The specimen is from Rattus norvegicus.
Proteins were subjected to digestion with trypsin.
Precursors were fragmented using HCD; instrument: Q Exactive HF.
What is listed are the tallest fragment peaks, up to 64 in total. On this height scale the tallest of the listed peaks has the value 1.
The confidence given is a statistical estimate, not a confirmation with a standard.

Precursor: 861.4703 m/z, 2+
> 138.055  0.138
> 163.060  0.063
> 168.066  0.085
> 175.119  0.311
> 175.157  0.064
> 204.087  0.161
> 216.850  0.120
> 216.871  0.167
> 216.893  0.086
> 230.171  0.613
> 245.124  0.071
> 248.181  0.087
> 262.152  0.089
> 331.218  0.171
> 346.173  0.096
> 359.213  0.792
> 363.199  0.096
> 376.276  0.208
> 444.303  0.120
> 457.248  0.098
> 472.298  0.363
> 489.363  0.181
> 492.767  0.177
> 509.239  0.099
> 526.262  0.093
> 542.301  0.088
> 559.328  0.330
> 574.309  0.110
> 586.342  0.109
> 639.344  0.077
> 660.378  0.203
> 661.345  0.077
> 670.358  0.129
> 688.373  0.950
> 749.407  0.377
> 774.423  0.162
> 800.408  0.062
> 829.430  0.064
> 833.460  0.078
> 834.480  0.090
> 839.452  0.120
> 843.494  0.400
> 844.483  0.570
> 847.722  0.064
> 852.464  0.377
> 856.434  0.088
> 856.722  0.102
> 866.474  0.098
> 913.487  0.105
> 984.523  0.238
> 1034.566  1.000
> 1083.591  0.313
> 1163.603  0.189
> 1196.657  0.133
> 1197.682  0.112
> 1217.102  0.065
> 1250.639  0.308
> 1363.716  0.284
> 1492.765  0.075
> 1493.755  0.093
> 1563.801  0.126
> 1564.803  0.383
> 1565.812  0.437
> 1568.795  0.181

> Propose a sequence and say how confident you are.
1) (tmt)-ELSEPAGAVIYTSR (secure, 99%)

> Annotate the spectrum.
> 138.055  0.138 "unassigned"
> 163.060  0.063 "unassigned"
> 168.066  0.085 "unassigned"
> 175.119  0.311 "y1"
> 175.157  0.064 "unassigned"
> 204.087  0.161 "unassigned"
> 216.850  0.120 "unassigned"
> 216.871  0.167 "unassigned"
> 216.893  0.086 "unassigned"
> 230.171  0.613 "cleaved tag"
> 245.124  0.071 "y2-NH3"
> 248.181  0.087 "unassigned"
> 262.152  0.089 "y2"
> 331.218  0.171 "a1"
> 346.173  0.096 "y3-NH3"
> 359.213  0.792 "b1"
> 363.199  0.096 "y3"
> 376.276  0.208 "unassigned"
> 444.303  0.120 "a2"
> 457.248  0.098 "unassigned"
> 472.298  0.363 "b2"
> 489.363  0.181 "unassigned"
> 492.767  0.177 "unassigned"
> 509.239  0.099 "y4-NH3"
> 526.262  0.093 "y4"
> 542.301  0.088 "unassigned"
> 559.328  0.330 "b3"
> 574.309  0.110 "unassigned"
> 586.342  0.109 "unassigned"
> 639.344  0.077 "y5"
> 660.378  0.203 "a4"
> 661.345  0.077 "unassigned"
> 670.358  0.129 "b4-H2O"
> 688.373  0.950 "b4"
> 749.407  0.377 "unassigned"
> 774.423  0.162 "unassigned"
> 800.408  0.062 "unassigned"
> 829.430  0.064 "unassigned"
> 833.460  0.078 "unassigned"
> 834.480  0.090 "unassigned"
> 839.452  0.120 "unassigned"
> 843.494  0.400 "unassigned"
> 844.483  0.570 "unassigned"
> 847.722  0.064 "unassigned"
> 852.464  0.377 "prec-H2O^2+"
> 856.434  0.088 "unassigned"
> 856.722  0.102 "unassigned"
> 866.474  0.098 "y8"
> 913.487  0.105 "b7"
> 984.523  0.238 "b8"
> 1034.566  1.000 "y10"
> 1083.591  0.313 "b9"
> 1163.603  0.189 "y11"
> 1196.657  0.133 "unassigned"
> 1197.682  0.112 "unassigned"
> 1217.102  0.065 "unassigned"
> 1250.639  0.308 "y12"
> 1363.716  0.284 "y13"
> 1492.765  0.075 "unassigned"
> 1493.755  0.093 "unassigned"
> 1563.801  0.126 "unassigned"
> 1564.803  0.383 "unassigned"
> 1565.812  0.437 "unassigned"
> 1568.795  0.181 "unassigned"

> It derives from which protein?
Phosphoribosylformylglycinamidine synthase (Pfas, D4AB17), residues 528 to 541.

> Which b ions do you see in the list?
b1, b2, b3, b4, b7, b8 and b9.

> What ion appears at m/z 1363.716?
m/z 1363.716 is due to y13, that is, the last 13 residues (LSEPAGAVIYTSR), charge 1+.

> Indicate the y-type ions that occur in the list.
y1, y2, y3, y4, y5, y8, y10, y11, y12 and y13.